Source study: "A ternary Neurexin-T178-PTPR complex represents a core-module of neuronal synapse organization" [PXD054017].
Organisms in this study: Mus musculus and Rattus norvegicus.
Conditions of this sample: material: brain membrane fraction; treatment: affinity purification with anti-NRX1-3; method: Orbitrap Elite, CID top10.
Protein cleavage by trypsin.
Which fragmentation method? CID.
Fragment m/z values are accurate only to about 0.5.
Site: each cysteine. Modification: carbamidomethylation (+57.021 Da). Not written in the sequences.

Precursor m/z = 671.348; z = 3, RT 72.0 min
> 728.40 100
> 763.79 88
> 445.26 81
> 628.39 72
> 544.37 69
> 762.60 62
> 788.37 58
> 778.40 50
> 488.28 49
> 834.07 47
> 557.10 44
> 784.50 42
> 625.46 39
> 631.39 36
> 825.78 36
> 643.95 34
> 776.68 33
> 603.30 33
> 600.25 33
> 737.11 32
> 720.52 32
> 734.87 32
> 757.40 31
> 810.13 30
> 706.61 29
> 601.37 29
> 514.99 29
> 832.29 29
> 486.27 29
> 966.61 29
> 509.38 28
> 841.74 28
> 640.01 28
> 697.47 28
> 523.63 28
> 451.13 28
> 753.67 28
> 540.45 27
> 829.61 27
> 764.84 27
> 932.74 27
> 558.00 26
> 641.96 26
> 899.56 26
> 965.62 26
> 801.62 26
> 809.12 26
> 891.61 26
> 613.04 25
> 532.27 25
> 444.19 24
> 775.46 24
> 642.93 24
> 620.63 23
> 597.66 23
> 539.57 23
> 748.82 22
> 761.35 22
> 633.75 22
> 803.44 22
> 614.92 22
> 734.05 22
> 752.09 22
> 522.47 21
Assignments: 445.26 (y4) | 544.37 (y5 +V) | 763.79 (y15^2) | 829.61 (y16^2 +M) | 486.27 (b4) | 757.40 (b7 +AAE) | 734.87 (b14^2) | 784.50 (b15^2 +V) | 628.39 (y12^2 or b6) | 728.40 (y7 or y14^2)
Leading candidate: (fo)-VLNMAAENDANIAIVGNVR
Est. probability: 0.90
Lower-ranked matches: none found
Monoisotopic mass: 2011.0157 Da
Bond coverage: 5 of 18
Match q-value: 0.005
Neutral mass: 2011.022 Da